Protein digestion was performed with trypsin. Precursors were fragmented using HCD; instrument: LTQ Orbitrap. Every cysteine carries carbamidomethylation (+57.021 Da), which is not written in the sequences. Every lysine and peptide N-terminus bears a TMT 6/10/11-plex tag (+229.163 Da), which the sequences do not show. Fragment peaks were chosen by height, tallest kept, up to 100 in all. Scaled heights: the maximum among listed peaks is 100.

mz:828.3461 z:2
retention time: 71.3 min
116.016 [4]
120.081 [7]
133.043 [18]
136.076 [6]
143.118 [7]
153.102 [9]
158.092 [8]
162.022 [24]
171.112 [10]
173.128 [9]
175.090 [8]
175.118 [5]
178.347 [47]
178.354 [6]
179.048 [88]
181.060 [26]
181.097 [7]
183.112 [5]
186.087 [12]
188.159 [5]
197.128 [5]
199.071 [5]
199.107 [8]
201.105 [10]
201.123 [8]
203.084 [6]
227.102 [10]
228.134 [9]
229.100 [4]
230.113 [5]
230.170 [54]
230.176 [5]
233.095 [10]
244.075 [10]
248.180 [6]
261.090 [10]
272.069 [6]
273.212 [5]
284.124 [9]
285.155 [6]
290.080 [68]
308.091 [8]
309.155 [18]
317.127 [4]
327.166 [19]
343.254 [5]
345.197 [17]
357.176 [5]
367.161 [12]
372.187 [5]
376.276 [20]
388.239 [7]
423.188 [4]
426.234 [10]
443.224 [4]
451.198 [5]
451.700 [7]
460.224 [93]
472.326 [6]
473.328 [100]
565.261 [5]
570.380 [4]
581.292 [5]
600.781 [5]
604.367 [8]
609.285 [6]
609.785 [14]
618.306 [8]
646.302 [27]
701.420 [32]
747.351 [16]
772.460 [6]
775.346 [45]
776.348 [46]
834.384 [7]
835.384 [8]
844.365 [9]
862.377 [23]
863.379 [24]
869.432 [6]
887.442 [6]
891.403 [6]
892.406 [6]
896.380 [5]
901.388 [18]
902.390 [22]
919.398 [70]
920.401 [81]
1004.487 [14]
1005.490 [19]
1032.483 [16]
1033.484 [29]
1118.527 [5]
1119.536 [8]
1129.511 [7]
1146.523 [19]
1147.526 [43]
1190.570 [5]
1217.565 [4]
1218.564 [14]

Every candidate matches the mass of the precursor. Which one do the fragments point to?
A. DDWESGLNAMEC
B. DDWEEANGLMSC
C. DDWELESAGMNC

Candidate A, DDWESGLNAMEC. Matched ions (b and y): 11 for A, 5 for B and 5 for C.

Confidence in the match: 0.99
What each peak is: 133.043: imm C(cam); 179.048: y1; 230.170: whole tag; 285.155: int GLN; 290.080: y2-H2O; 308.091: y2; 317.127: int NAM; 345.197: b1; 372.187: int SGLN; 460.224: b2; 618.306: a3; 646.302: b3; 747.351: a4; 775.346: b4; 834.384: a5; 844.365: b5-H2O; 862.377: b5; 863.379: b5 M+1; 891.403: a6; 892.406: a6 M+1; 901.388: b6-H2O; 919.398: b6; 920.401: b6 M+1; 1004.487: a7; 1032.483: b7; 1118.527: a8; 1146.523: b8; 1217.565: b9